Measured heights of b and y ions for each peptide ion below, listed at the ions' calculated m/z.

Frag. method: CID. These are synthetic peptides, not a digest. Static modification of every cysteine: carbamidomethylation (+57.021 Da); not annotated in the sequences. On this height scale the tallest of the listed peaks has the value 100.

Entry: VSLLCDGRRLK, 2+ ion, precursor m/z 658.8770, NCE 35
187.1077;1 = b2
260.1969;4 = y2
300.1918;11 = b3
315.2139;18 = y5²⁺
413.2758;14 = b4
416.2980;14 = y3
451.2317;2 = b8²⁺
452.7427;3 = y7²⁺
509.2847;8 = y8²⁺
529.2822;56 = b9²⁺
565.8268;11 = y9²⁺
572.3991;9 = y4
573.3065;20 = b5
585.8242;100 = b10²⁺
609.3428;8 = y10²⁺
629.4205;88 = y5
688.3334;22 = b6
744.4475;2 = y6
745.3549;2 = b7
901.4560;11 = b8
904.4781;1 = y7
1017.5622;3 = y8
1057.5571;4 = b9
1130.6462;1 = y9
1170.6412;8 = b10

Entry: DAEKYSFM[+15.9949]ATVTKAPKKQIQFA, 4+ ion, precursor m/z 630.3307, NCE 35
187.0713;8 = b2
237.1234;7 = y2
288.1764;1 = y7³⁺
304.1397;1 = b5²⁺
316.1139;5 = b3
344.2063;2 = y9³⁺
365.1819;2 = y3
386.9046;5 = y10³⁺
420.5872;3 = y11³⁺
421.1900;6 = b7²⁺
444.2089;7 = b4
453.6100;3 = y12³⁺
478.2660;4 = y4
487.2926;19 = y13³⁺
494.7077;19 = b8²⁺
515.8058;16 = y9²⁺
520.5852;3 = b14³⁺
530.2262;6 = b9²⁺
552.9361;5 = b15³⁺
559.9834;33 = y15³⁺
579.8533;16 = y10²⁺
580.7501;20 = b10²⁺
595.6345;23 = b16³⁺
607.2722;17 = b5
638.3328;2 = b17³⁺
679.9114;39 = y12²⁺
680.8081;15 = b12²⁺
681.0189;15 = b18³⁺
692.3713;23 = y18³⁺
694.3043;18 = b6
718.7136;7 = b19³⁺
730.4352;34 = y13²⁺
734.4196;13 = y6
735.0696;49 = y19³⁺
744.8556;21 = b13²⁺
765.9537;100 = y14²⁺
778.0839;74 = y20³⁺
780.3741;7 = b14²⁺
801.7629;8 = y21³⁺
810.4226;24 = b21³⁺
828.9005;4 = b15²⁺
839.4714;32 = y15²⁺
841.3727;26 = b7
862.5145;3 = y7
956.5217;5 = y17²⁺
956.9955;5 = b17²⁺
959.5673;7 = y8
988.4081;6 = b8
1030.6044;5 = y9
1038.0533;5 = y18²⁺
1059.4452;3 = b9
1077.5668;1 = b19²⁺
1158.6993;1 = y10
1160.4928;1 = b10
1166.6221;1 = y20²⁺
1259.5613;1 = b11
1259.7471;1 = y11
1360.6089;1 = b12

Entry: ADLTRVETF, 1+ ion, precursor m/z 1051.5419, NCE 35
300.1554;1 = b3
401.2031;1 = b4
495.2449;1 = y4
557.3042;5 = b5
651.3461;2 = y5
656.3726;3 = b6
752.3937;1 = y6
785.4152;12 = b7
865.4778;100 = y7
886.4629;5 = b8
980.5048;1 = y8

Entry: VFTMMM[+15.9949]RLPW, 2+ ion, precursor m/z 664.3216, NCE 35
205.0972;3 = y1
247.1441;2 = b2
302.1499;55 = y2
348.1918;2 = b3
415.2340;2 = y3
425.2091;1 = y6²⁺
457.2083;1 = b7²⁺
479.2323;1 = b4
490.7294;1 = y7²⁺
513.7503;4 = b8²⁺
541.2532;7 = y8²⁺
562.2767;10 = b9²⁺
571.3351;4 = y4
610.2728;2 = b5
614.7874;2 = y9²⁺
718.3705;5 = y5
757.3082;2 = b6
849.4109;8 = y6
913.4092;3 = b7
980.4515;4 = y7
1026.4933;100 = b8
1081.4991;6 = y8
1123.5461;1 = b9
1228.5675;1 = y9

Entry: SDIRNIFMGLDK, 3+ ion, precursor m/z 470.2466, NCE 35
147.1128;2 = y1
188.1155;1 = y3²⁺
203.0663;10 = b2
236.6293;1 = b4²⁺
262.1397;1 = y2
282.1465;16 = y5²⁺
293.6508;2 = b5²⁺
316.1503;1 = b3
350.1928;29 = b6²⁺
355.6807;15 = y6²⁺
375.2238;6 = y3
412.2227;6 = y7²⁺
423.7271;40 = b7²⁺
432.2453;57 = y4
472.2514;1 = b4
489.2473;14 = b8²⁺
517.7581;3 = b9²⁺
547.2948;7 = y9²⁺
563.2858;100 = y5
574.3000;5 = b10²⁺
586.2944;8 = b5
603.8368;44 = y10²⁺
631.8135;3 = b11²⁺
661.3503;3 = y11²⁺
699.3784;25 = b6
710.3542;56 = y6
823.4382;1 = y7
846.4468;12 = b7
937.4811;1 = y8
977.4873;1 = b8
1034.5088;1 = b9

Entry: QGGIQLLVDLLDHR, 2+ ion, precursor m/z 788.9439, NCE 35
243.1088;8 = b3
312.1779;94 = y2
356.1928;8 = b4
427.2048;24 = y3
434.2378;2 = y7²⁺
484.2514;10 = b5
490.7798;1 = y8²⁺
540.2889;20 = y4
547.3218;2 = y9²⁺
597.3355;6 = b6
611.3511;8 = y10²⁺
653.3729;80 = y5
667.8932;8 = y11²⁺
696.4039;26 = y12²⁺
710.4196;14 = b7
768.3999;100 = y6
809.4880;13 = b8
867.4683;85 = y7
924.5149;22 = b9
980.5524;69 = y8
1037.5990;7 = b10
1093.6365;59 = y9
1150.6830;13 = b11
1221.6949;30 = y10
1265.7100;30 = b12
1334.7791;8 = y11
1391.8005;2 = y12
1402.7689;11 = b13
1448.8220;1 = y13

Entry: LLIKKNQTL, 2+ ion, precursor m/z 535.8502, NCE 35
227.1754;47 = b2
233.1496;8 = y2
302.1767;2 = y5²⁺
340.2595;8 = b3
355.7498;1 = b6²⁺
361.2082;2 = y3
366.2242;8 = y6²⁺
419.7791;5 = b7²⁺
422.7662;100 = y7²⁺
468.3544;2 = b4
470.3029;43 = b8²⁺
475.2511;4 = y4
479.3082;92 = y8²⁺
596.4494;8 = b5
603.3461;37 = y5
710.4923;4 = b6
731.4410;61 = y6
838.5509;11 = b7
844.5251;56 = y7
939.5986;1 = b8
957.6091;2 = y8

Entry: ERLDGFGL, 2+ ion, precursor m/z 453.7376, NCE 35
132.1019;10 = y1
189.1234;81 = y2
286.1454;7 = b5²⁺
286.1510;7 = b2
336.1918;12 = y3
359.6796;2 = b6²⁺
388.1903;17 = b7²⁺
393.2133;10 = y4
399.2350;5 = b3
508.2402;5 = y5
514.2620;13 = b4
571.2834;10 = b5
621.3243;9 = y6
718.3519;100 = b6
775.3734;58 = b7

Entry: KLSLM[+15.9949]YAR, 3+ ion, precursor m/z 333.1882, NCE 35
123.5817;1 = y2²⁺
165.1128;1 = b3²⁺
175.1190;5 = y1
205.1133;5 = y3²⁺
242.1863;4 = b2
246.1561;10 = y2
278.6310;16 = y4²⁺
295.1725;100 = b5²⁺
329.2183;1 = b3
335.1731;1 = y5²⁺
376.7042;2 = b6²⁺
378.6891;4 = y6²⁺
409.2194;78 = y3
412.2227;2 = b7²⁺
435.2311;8 = y7²⁺
442.3024;25 = b4
556.2548;1 = y4
589.3378;5 = b5
669.3389;1 = y5
752.4011;1 = b6